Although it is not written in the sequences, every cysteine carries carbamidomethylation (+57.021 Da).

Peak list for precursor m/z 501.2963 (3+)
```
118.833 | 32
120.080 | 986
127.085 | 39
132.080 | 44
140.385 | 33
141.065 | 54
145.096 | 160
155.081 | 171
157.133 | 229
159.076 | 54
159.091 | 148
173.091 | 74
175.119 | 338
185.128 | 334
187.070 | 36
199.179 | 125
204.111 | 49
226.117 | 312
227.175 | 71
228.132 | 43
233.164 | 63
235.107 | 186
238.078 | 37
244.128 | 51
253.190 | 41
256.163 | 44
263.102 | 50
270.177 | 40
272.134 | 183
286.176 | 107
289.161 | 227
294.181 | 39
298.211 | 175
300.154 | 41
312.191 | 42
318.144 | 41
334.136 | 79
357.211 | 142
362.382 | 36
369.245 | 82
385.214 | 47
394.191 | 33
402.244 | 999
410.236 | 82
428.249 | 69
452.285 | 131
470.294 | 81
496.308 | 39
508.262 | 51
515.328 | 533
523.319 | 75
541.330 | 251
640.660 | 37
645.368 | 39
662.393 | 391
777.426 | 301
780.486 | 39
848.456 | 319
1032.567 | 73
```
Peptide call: ATALLALADFIINR - 0.99
PTMs: none; Monoisotopic mass: 1500.8664 Da; Intensity explained: 87%; Backbone bonds with an ion: 12 of 13; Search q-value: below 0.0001; From protein: Uncharacterized protein (PTTT1_LOCUS47475, A0A8J9SHV6); Residues: 178-191
Identified fragments:
120.080  immonium F
145.096  a2
155.081  b2-H2O
157.133  internal AL-CO
159.076  internal AD-CO
173.091  b2
175.119  y1
185.128  internal AL
187.070  internal AD
199.179  internal LL-CO
226.117  b3-H2O
227.175  internal LL
228.132  internal IN
235.107  internal DF-CO
244.128  b3
256.163  internal ALA
263.102  internal DF
272.134  y2-NH3
286.176  internal TAL
289.161  y2
298.211  internal ALL
300.154  internal LAD
334.136  internal ADF
357.211  b4
369.245  internal ALLA
385.214  y3-NH3
402.244  y3
452.285  b5-H2O
470.294  b5
515.328  y4
523.319  b6-H2O
541.330  b6
645.368  y5-NH3
662.393  y5
777.426  y6
848.456  y7
1032.567  y9

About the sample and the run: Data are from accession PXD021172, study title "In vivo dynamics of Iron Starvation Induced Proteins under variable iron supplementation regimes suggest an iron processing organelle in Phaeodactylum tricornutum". Sampled organism(s): Phaeodactylum tricornutum. Experimental condition: material: cells. Protein cleavage by trypsin. Instrument | Q Exactive Plus.